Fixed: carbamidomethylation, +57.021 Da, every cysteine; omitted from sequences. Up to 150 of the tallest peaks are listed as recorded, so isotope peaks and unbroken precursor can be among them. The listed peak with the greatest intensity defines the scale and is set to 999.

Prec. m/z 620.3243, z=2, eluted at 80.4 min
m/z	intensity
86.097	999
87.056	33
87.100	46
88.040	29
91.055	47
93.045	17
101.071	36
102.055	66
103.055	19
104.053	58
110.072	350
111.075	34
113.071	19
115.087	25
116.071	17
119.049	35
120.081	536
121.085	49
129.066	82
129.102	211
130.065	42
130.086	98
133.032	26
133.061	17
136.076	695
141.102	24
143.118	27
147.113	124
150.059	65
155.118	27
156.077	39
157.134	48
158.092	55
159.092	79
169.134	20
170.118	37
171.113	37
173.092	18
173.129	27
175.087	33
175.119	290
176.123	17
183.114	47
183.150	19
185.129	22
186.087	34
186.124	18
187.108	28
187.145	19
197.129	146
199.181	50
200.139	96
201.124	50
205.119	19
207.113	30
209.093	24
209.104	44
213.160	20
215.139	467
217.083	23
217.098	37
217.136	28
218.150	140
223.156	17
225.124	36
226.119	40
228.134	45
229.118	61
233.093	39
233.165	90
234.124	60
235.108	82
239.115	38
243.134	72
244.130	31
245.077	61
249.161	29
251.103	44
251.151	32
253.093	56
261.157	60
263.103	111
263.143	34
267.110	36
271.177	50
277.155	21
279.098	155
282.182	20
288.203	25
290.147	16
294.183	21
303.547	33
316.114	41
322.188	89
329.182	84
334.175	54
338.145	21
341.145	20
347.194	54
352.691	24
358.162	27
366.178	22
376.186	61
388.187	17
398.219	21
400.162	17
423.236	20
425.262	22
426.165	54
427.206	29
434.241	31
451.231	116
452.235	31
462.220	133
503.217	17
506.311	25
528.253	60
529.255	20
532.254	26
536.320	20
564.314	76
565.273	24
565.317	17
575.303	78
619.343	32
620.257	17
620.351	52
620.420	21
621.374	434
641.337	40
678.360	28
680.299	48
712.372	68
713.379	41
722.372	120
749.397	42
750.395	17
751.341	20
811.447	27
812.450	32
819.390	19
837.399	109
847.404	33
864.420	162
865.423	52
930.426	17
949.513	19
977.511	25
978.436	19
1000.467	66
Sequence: LAHEINADLIM
Confidence in the match: 0.95
Other possibilities: none in contention
Calculated monoisotopic mass: 1238.6329 Da
Precursor mass error: +0.9 ppm
Share of listed intensity explained: 25%
Bond coverage: 9 of 10
Observed mass: 1238.634 Da
Residues the ladder does not order: L1-A2
Annotated peaks: 86.097 immonium L/I, 87.056 immonium N, 87.100 immonium L/I isotope, 88.040 immonium D, 102.055 immonium E, 104.053 immonium M, 110.072 immonium H, 111.075 immonium H isotope, 150.059 y1, 157.134 a2, 185.129 b2, 263.143 y2, 322.188 b3, 338.145 internal AHE, 423.236 a4, 451.231 b4, 452.235 b4 isotope, 536.320 a5, 564.314 b5, 565.317 b5 isotope, 678.360 b6, 749.397 b7, 750.395 b7 isotope, 847.404 b8-NH3, 864.420 b8, 865.423 b8 isotope, 949.513 a9, 977.511 b9

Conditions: The sample analysed here came from Staphylococcus aureus. Recorded for this sample: strain: SA191REV (sequence type 239); material: cells; medium: LB. The sample was digested using trypsin. The instrument was Q Exactive HF.